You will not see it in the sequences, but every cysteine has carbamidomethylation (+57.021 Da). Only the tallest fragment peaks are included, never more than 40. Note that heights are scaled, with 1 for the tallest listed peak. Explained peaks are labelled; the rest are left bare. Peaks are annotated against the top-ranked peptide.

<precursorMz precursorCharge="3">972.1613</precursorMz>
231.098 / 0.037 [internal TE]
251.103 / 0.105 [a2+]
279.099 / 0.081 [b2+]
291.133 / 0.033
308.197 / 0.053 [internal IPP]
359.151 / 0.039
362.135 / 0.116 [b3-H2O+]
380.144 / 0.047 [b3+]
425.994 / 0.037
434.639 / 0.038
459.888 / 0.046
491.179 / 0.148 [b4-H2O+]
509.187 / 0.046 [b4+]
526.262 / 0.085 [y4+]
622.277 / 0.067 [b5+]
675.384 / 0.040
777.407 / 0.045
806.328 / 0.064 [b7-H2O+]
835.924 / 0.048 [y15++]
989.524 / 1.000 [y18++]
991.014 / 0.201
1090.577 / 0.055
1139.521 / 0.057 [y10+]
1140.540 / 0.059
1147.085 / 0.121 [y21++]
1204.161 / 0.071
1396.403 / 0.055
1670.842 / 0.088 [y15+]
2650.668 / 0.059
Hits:
1. DYTEIDSIPPLPLHALLAADQDTSYR: good, 90%
Mods: none; Molecular formula: C130H200N32O44; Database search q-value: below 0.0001; Organism: Mus musculus; Order not fixed by the main ion series: D1-Y2, D6-I8, P9-L11, P12-L16, L17-D22, T23-R26

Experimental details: Origin (species): Mus musculus. Sample conditions: material: brain tryptic digest; dose: 100 ng peptide injected. The peptides come from proteins digested with trypsin. Note that the data were acquired on Q Exactive with HCD fragmentation.